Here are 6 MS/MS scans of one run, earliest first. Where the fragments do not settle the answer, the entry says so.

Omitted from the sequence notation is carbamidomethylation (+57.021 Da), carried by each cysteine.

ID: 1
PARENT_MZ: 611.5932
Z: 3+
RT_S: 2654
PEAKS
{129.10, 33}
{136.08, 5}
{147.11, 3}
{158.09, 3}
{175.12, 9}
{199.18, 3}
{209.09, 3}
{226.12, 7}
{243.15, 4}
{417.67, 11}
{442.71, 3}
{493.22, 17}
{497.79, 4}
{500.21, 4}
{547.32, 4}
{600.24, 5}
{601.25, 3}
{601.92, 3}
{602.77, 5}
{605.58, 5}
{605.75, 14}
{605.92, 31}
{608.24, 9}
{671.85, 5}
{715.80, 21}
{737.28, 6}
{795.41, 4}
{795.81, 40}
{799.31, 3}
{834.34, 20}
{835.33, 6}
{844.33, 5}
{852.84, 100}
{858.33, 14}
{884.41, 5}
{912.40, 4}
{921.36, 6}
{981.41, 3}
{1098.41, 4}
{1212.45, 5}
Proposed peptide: unknown

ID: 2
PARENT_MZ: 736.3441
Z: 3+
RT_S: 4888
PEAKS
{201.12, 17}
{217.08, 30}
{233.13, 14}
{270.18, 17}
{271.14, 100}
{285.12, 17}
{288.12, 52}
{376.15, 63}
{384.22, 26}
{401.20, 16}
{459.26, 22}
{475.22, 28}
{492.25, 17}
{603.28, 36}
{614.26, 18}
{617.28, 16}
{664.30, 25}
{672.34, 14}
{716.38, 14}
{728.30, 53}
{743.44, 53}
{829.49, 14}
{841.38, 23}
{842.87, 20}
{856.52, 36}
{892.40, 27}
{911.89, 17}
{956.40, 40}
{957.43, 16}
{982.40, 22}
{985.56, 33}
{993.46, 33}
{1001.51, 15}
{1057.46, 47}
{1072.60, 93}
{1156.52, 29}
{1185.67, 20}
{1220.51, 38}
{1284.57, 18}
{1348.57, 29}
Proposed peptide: AAQIPYDVQYTDINYM[Oxidation]ER via the M+1 peak - confident, 99%
PTMs: oxidation on M16
Theoretical neutral mass: 2205.0048 Da
Explained intensity: 50%
Order not shown by the fragments: A1-Q3, P5-V8, Y15-R18
What each peak is:
  614.26 y4
  728.30 y5
  841.38 y6
  956.40 y7
  1057.46 y8
  1220.51 y9
  1348.57 y10
  911.89 y14(2+)
  271.14 b3
  384.22 b4
  993.46 y8-CH4SO
  1156.52 y9-CH4SO
  1284.57 y10-CH4SO
  376.15 int. PYD
  475.22 int. PYDV
  492.25 int. VQYT
  603.28 int. PYDVQ

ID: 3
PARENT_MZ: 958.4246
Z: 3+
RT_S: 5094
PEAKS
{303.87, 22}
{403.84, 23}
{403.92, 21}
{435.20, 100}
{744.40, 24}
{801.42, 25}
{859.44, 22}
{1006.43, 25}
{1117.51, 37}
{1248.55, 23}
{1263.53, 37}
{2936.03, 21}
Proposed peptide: ITDVM[Oxidation]ICAGASGVSSCMGDSGGPLVCQK - possible, 50% or ITDVMICAGASGVSSCM[Oxidation]GDSGGPLVCQK - unlikely, 10%
The peaks do not settle the modification site.
What each peak is (top candidate):
  435.20 y3
  744.40 y6
  801.42 y7
  1248.55 y12
  1263.53 y25-H2O(2+)
  1117.51 b11-H2O

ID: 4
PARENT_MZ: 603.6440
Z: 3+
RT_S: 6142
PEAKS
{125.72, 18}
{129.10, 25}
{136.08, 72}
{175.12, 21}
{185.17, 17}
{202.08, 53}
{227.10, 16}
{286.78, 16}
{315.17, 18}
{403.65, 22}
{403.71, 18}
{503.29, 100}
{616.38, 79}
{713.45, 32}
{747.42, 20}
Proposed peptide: SNLEPLFDNYITNLR - probable, 90%
PTMs: none
Theoretical neutral mass: 1807.9105 Da
Explained intensity: 68%
Order not shown by the fragments: S1-N2, E4-Y10, T12-L14
What each peak is:
  175.12 y1
  503.29 y4
  616.38 y5
  202.08 b2
  315.17 b3
  227.10 int. EP
  136.08 immonium Y

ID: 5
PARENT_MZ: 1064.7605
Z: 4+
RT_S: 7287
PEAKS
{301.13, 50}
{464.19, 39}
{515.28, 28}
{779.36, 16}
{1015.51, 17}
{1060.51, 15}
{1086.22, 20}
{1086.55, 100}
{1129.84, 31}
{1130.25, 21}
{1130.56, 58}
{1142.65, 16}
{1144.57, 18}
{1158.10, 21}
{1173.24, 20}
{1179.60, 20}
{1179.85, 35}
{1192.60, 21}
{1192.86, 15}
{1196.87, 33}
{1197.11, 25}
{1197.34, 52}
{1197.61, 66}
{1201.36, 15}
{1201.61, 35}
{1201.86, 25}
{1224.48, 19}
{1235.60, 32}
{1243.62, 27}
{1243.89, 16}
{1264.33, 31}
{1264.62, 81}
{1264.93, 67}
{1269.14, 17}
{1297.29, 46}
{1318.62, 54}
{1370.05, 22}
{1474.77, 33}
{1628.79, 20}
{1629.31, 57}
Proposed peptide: NWYSDAEMPASALQ[Deamidated]DGCKDIATQLISNMDIDVILGGGRK via the M+2 peak - unlikely, 20% or NWYSDAEMPASALQDGCKDIATQ[Deamidated]LISNMDIDVILGGGRK via the M+2 peak - unlikely, 20%
What each peak is (top candidate):
  1142.65 y11
  1474.77 y14
  1629.31 y31(2+)
  1086.55 y31(3+)
  1130.25 y32(3+)
  1173.24 y33(3+)
  1318.62 y37(3+)
  301.13 b2
  464.19 b3

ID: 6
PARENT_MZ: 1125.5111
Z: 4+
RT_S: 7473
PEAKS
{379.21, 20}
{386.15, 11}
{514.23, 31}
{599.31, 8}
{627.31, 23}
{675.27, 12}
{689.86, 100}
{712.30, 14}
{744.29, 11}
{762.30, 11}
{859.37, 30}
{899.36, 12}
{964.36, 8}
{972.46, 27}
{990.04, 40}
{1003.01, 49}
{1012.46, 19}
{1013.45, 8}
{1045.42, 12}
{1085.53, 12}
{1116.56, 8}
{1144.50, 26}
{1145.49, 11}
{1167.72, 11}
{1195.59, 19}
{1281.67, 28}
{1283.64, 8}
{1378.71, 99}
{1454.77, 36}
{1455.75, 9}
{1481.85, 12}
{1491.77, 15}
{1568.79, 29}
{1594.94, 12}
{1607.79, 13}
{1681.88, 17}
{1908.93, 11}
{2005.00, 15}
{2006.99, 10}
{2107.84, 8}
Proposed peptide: TVCQGESPWVTEACASSQEPQCPPGFDLPPVILFSMDGFR via the M+2 peak - likely, 70% or TVCQGESPWVTEACASSQ[Deamidated]EPQCPPGFDLPPVILFSMDGFR via the M+1 peak - unlikely, 15% or TVCQGESPWVTEACASSQEPQ[Deamidated]CPPGFDLPPVILFSMDGFR via the M+1 peak - unlikely, 5%
Deamidation and a 13C precursor both add about 1 Da.
What each peak is (top candidate):
  379.21 y3
  712.30 y6
  972.46 y8
  1085.53 y9
  1281.67 y11
  1378.71 y12
  689.86 y12(2+)
  1491.77 y13
  2005.00 y18
  1003.01 y18(2+)
  1195.59 y21(2+)
  675.27 b6
  762.30 b7
  859.37 b8
  1045.42 b9
  1144.50 b10
  2107.84 b19
  744.29 b7-H2O
  386.15 int. PQC
  514.23 int. PPGFD
  627.31 int. PPGFDL

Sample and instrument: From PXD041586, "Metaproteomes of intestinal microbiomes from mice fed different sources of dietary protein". Study of how the source of dietary protein changes gut microbiota composition and function in mice, using metaproteomics of fecal samples. Conventional and germ-free C57BL/6J mice were fed a series of defined diets (soy, casein, brown rice, yeast, pea, egg white protein at 20% or 40%) for one week each, with feces collected at the end of each week. Fecal pellets bead-beaten in SDT buffer, FASP with trypsin digestion; 600 ng peptides on 75 cm C18 EASY-Spray column, 140-min gradient, Q Exactive HF data-dependent acquisition; spectral counting. Sample details: strain: C57BL/6J; material: feces; treatment: 20% casein protein diet. The protease here was trypsin. Setup: Q Exactive HF, HCD.